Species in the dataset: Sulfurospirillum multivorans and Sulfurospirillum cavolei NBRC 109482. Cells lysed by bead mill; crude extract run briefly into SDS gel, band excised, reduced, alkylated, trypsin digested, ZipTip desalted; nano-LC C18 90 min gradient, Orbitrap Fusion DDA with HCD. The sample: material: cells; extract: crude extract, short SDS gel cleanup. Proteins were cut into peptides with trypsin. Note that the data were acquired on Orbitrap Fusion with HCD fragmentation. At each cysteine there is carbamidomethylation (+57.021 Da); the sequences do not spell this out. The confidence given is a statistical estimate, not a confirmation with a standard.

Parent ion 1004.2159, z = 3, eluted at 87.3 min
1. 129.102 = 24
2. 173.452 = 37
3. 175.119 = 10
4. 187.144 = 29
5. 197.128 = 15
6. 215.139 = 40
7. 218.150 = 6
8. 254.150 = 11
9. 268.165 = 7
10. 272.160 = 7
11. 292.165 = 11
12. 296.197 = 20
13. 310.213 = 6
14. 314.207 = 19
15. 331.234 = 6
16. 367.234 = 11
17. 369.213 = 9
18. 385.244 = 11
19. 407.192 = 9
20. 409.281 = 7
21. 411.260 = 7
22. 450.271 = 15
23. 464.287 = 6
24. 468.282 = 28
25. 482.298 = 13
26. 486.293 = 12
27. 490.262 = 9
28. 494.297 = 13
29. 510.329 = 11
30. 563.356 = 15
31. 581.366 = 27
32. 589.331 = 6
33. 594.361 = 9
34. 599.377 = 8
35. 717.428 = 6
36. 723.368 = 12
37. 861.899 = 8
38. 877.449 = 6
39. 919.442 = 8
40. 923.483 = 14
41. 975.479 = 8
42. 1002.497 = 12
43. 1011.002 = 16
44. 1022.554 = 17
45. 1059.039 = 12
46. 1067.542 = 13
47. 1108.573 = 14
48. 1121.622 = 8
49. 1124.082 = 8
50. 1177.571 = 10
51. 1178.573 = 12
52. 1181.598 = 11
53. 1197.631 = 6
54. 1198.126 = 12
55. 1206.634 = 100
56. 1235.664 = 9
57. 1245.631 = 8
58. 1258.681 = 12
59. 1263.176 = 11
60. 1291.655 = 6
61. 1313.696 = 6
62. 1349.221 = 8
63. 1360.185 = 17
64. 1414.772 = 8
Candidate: TLVATLPVVLNAMSGEGVHVVTVNDYLAK
Confidence in the match: 99%
Also possible: none
Theoretical neutral mass: 3009.6209 Da; Error: +1.7 ppm; Bonds covered: 17 of 28; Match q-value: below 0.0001; From protein: Protein translocase subunit SecA (secA, A0AA86DZV2); Protein's organism: Sulfurospirillum multivorans; Residues whose order the peaks leave open: T1-L2, P7-V8, N11-E16, G17-V18, T22-V23, N24-D25, A28-K29
Peak annotations:
129.102,y_1-H2O
187.144,a_2
197.128,b_2-H2O
215.139,b_2
218.150,y_2
254.150,internal VAT-H2O
272.160,internal VAT
296.197,b_3-H2O
310.213,internal LPV
314.207,b_3
331.234,y_3
367.234,b_4-H2O
385.244,b_4
409.281,internal LPVV
411.260,internal TLPV
468.282,b_5-H2O
486.293,b_5
494.297,y_4
581.366,b_6-H2O
594.361,internal PVVLNA
599.377,b_6
723.368,y_6
923.483,y_8
1002.497,y_19++
1022.554,y_9
1059.039,y_20++
1108.573,y_21++
1121.622,y_10
1197.631,y_23-H2O++
1198.126,y_23-NH3++
1206.634,y_23++
1258.681,y_11
1263.176,y_24++
1313.696,y_25++
1349.221,y_26++
1414.772,y_13
Likely also present: YKDLQDIIAILGMDELSEEDKVTVDR (3+), giving y_1 175.119, b_2 292.165, b_3 407.192, y_4 490.262, y_5 589.331, y_6 717.428, y_10 1177.571